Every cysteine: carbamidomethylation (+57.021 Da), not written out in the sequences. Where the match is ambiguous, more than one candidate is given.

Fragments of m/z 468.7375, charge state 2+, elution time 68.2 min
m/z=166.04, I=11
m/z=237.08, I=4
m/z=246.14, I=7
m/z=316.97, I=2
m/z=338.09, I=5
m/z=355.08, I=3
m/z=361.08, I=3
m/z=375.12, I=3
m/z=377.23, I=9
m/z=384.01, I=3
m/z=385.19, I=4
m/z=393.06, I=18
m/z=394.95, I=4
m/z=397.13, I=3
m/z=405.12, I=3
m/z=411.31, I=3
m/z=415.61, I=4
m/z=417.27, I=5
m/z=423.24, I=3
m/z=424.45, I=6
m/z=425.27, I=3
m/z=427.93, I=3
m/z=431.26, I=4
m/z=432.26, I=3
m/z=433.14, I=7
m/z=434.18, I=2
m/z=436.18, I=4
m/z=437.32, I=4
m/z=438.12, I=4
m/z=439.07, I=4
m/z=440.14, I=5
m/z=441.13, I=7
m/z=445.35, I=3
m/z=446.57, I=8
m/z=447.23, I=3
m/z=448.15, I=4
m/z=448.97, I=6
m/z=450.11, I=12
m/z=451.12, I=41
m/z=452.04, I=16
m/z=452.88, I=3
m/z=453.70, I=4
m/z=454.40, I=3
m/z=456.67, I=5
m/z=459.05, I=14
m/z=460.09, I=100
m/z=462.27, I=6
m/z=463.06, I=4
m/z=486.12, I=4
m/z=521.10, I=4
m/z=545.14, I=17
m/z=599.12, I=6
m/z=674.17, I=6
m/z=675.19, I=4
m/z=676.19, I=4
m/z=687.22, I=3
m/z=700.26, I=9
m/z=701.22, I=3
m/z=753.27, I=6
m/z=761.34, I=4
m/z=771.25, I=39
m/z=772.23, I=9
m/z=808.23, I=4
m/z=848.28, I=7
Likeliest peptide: TPEGTITAF (95%)
Monoisotopic mass: 935.4600 Da | Intensity explained: 52% | From protein: Peptidyl-lysine N-acetyltransferase PatZ (patZ, P76594) | Neutral mass: 935.460 Da | Peptide ends: one end was not made by the enzyme | Stretches of unproven order: T1-G4
Ion assignments: y1 = 166.04, y2 = 237.08, y3 = 338.09, b4 = 385.19, y4-H2O = 433.14, y4-H2O M+1 = 434.18, y4 = 451.12, y4 M+1 = 452.04, parent-H2O++ = 460.09, b5 = 486.12, b6 = 599.12, b7 = 700.26, b7 M+1 = 701.22, b8-H2O = 753.27, b8 = 771.25, b8 M+1 = 772.23

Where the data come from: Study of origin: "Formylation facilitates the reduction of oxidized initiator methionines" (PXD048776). The sample comes from Escherichia coli. Experimental condition: method: C18 nanoLC, Orbitrap Fusion Lumos, positive mode, DDA CID. Enzyme used for proteolysis: trypsin. Fragmented by CID. Fragments were measured at unit resolution, so match them within 0.5 m/z.